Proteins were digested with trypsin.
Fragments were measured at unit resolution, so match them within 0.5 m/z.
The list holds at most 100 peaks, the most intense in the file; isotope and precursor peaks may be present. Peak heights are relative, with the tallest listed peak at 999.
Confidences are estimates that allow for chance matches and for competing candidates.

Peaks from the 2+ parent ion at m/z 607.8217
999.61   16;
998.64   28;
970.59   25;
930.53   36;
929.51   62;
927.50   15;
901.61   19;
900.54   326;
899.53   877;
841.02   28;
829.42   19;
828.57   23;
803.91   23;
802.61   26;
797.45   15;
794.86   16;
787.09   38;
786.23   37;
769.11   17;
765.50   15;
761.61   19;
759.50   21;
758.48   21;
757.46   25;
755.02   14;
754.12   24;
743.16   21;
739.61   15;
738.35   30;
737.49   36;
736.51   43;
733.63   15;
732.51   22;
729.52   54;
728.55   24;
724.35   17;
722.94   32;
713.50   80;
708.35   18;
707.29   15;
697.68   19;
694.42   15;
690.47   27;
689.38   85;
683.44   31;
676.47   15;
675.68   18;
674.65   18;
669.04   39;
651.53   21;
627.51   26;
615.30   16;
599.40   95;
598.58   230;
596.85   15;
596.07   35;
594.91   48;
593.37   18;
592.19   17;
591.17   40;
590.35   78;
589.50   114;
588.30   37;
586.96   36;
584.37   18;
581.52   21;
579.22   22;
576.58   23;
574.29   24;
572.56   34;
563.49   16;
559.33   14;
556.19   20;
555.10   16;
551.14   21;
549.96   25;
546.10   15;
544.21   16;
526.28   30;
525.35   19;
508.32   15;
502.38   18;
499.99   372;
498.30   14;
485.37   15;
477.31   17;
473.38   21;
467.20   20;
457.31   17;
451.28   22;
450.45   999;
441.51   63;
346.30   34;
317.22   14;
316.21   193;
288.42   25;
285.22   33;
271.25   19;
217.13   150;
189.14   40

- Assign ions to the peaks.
  473.38 y4 | 588.30 y5 | 689.38 y6 | 899.53 y8 | 450.45 y8 2+ | 998.64 y9 | 499.99 y9 2+ | 217.13 b2 | 316.21 b3 | 526.28 b5 | 627.51 b6 | 189.14 a2 | 598.58 parent-H2O 2+ | 690.47 y6 M+1 | 900.54 y8 M+1 | 999.61 y9 M+1

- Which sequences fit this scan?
  SEVPLTDGQLR (firm, 99%)

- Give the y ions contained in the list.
  y4, y5, y6, y8 and y9.